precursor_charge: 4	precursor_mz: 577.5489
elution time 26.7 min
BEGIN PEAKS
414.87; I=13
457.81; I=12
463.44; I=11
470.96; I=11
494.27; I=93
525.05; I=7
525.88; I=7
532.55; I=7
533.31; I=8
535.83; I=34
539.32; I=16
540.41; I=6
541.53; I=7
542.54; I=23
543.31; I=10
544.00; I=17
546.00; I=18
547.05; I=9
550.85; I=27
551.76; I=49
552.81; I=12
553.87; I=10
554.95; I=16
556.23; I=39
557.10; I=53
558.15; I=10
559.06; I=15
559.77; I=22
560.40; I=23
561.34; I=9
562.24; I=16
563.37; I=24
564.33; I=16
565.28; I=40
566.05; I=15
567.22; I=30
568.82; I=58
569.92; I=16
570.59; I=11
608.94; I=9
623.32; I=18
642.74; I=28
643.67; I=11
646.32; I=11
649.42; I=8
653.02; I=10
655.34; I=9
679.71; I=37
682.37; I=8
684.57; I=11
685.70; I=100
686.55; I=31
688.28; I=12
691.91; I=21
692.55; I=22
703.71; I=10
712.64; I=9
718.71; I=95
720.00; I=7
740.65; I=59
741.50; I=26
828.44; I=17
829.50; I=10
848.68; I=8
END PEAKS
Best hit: GPVETKSEPPESEAKPAPTEVK
Probability: 0.99
Formula: C100H163N25O37 | Bonds covered: 7 of 21 | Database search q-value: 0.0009 | Protein match: Neural cell adhesion molecule 1 (Ncam1, P13595) | Residues: 1078-1099 | Organism: Mus musculus | Residues the ladder does not order: G1-P2, E4-K6, S7-E8, P10-E13, K15-K22
Marked peaks:
BEGIN PEAKS
414.87; I=13 b(8)++
457.81; I=12 unassigned
463.44; I=11 b(9)++
470.96; I=11 unassigned
494.27; I=93 y(14)+++
525.05; I=7 unassigned
525.88; I=7 unassigned
532.55; I=7 unassigned
533.31; I=8 unassigned
535.83; I=34 unassigned
539.32; I=16 unassigned
540.41; I=6 unassigned
541.53; I=7 unassigned
542.54; I=23 unassigned
543.31; I=10 unassigned
544.00; I=17 unassigned
546.00; I=18 unassigned
547.05; I=9 unassigned
550.85; I=27 unassigned
551.76; I=49 unassigned
552.81; I=12 unassigned
553.87; I=10 unassigned
554.95; I=16 unassigned
556.23; I=39 unassigned
557.10; I=53 unassigned
558.15; I=10 unassigned
559.06; I=15 unassigned
559.77; I=22 unassigned
560.40; I=23 unassigned
561.34; I=9 unassigned
562.24; I=16 unassigned
563.37; I=24 unassigned
564.33; I=16 unassigned
565.28; I=40 unassigned
566.05; I=15 unassigned
567.22; I=30 unassigned
568.82; I=58 unassigned
569.92; I=16 unassigned
570.59; I=11 unassigned
608.94; I=9 unassigned
623.32; I=18 unassigned
642.74; I=28 unassigned
643.67; I=11 unassigned
646.32; I=11 unassigned
649.42; I=8 unassigned
653.02; I=10 unassigned
655.34; I=9 unassigned
679.71; I=37 unassigned
682.37; I=8 b(7)-NH3
684.57; I=11 b(13)++
685.70; I=100 y(19)+++
686.55; I=31 unassigned
688.28; I=12 unassigned
691.91; I=21 y(13)++
692.55; I=22 unassigned
703.71; I=10 unassigned
712.64; I=9 unassigned
718.71; I=95 y(20)+++
720.00; I=7 b(14)++
740.65; I=59 y(14)++
741.50; I=26 unassigned
828.44; I=17 b(8)
829.50; I=10 b(8) isotope
848.68; I=8 y(16)++
END PEAKS

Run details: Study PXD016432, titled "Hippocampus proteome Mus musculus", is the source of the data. Species of origin: Mus musculus. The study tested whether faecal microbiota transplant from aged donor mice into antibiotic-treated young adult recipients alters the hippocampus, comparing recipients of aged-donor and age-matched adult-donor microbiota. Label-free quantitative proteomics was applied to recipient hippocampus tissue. Digestion: trypsin. Recorded with CID fragmentation (instrument: Orbitrap Fusion ETD). Fragment tolerance: 0.5 m/z.